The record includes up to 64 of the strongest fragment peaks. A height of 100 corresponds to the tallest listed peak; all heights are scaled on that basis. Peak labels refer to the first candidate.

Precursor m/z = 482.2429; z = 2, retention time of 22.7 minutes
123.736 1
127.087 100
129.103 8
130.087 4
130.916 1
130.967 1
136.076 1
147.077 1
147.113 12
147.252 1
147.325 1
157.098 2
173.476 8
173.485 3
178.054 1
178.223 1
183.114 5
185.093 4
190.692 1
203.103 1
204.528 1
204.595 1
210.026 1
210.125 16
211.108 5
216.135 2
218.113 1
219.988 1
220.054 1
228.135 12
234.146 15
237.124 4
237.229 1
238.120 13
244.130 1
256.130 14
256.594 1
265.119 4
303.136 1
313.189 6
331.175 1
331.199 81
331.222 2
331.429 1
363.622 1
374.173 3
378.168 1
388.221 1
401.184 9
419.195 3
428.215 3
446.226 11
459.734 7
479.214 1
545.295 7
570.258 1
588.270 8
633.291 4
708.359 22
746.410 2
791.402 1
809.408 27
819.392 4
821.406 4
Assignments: 147.113 y1+ +K | 234.146 y2+ +S | 331.199 y3+ +P | 446.226 y4+ +D | 545.295 y5+ +V | 708.359 y6+ +Y | 809.408 y7+ +T | 256.130 b2+ +[+57.0215]-PT | 419.195 b3+ +Y | 633.291 b5+ +VD | 129.103 y1-H2O+ | 130.087 y1-NH3+ | 216.135 y2-H2O+ | 313.189 y3-H2O+ | 428.215 y4-H2O+ | 791.402 y7-H2O+ | 238.120 b2-H2O+ | 401.184 b3-H2O+ | 127.087 a1+ | 228.135 a2+ | 157.098 internal PS-CO | 185.093 internal PS | 237.124 internal TY-CO | 265.119 internal TY | 378.168 internal YVD | 479.214 internal TYVD | 136.076 immonium Y
Leading candidate: [+57.0215]-PTYVDPSK
Reliability: 85%
Modifications: carbamidomethylation on the N-terminus; Chemical formula: C43H66N10O15; Backbone bonds with an ion: 7 of 7; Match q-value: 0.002; Stretches of unproven order: none

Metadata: The sample material stems from Nitratidesulfovibrio vulgaris str. Hildenborough. Sample details: strain: Hildenborough DSM 644; material: whole cell pellet; treatment: no sulfamethoxazole; dose: 0 µM; medium: hydrogen, acetate, sulfate; time: day 31, late stationary phase; extract: tryptic digest of crude extract. The digestion used trypsin. The mass spectrometer used was Orbitrap Fusion, with HCD as the fragmentation method.